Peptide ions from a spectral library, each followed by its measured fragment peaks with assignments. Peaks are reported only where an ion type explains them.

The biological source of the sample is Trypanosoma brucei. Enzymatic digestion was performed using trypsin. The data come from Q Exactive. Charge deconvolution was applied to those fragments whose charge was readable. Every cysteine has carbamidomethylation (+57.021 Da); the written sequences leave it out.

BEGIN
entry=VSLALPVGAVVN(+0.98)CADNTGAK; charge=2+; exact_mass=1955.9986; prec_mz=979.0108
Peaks
  129.102;7 = y1-H2O+
  169.134;16 = internal PV-CO
  185.129;9 = internal LA
  197.127;6 = internal PV
  200.140;10 = y2-H2O+
  201.124;6 = y2-NH3+
  228.134;19 = internal VGA
  254.150;17 = internal PVG
  272.160;38 = internal SLA
  282.181;28 = b3-H2O+
  300.193;7 = b3+
  325.187;24 = internal PVGA
  343.234;8 = a4+
  353.219;21 = b4-H2O+
  367.234;13 = internal LPVG
  371.227;40 = b4+
  385.245;28 = internal SLAL
  424.257;25 = internal PVGAV
  490.261;10 = y5+
  676.325;6 = y7+
  836.356;39 = y8+
  951.386;59 = y9+
  1149.516;15 = y11+
  1220.569;7 = y12+
  1277.563;24 = y13+
  1473.700;100 = y15+
END
P(correct): 98%

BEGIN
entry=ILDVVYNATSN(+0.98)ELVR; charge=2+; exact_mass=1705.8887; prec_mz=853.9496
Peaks
  136.076;44 = immonium Y
  175.119;48 = y1+
  199.181;46 = a2+
  227.176;42 = b2+
  229.118;14 = internal LD
  314.172;13 = internal DVV
  328.188;26 = internal LDV
  342.203;83 = b3+
  413.279;21 = a4+
  427.256;22 = internal LDVV
  441.273;22 = b4+
  516.314;60 = y4+
  718.380;17 = y6+
  819.426;26 = y7+
  890.459;37 = y8+
  1004.508;37 = y9+
  1167.572;100 = y10+
  1266.636;54 = y11+
END
P(correct): 98%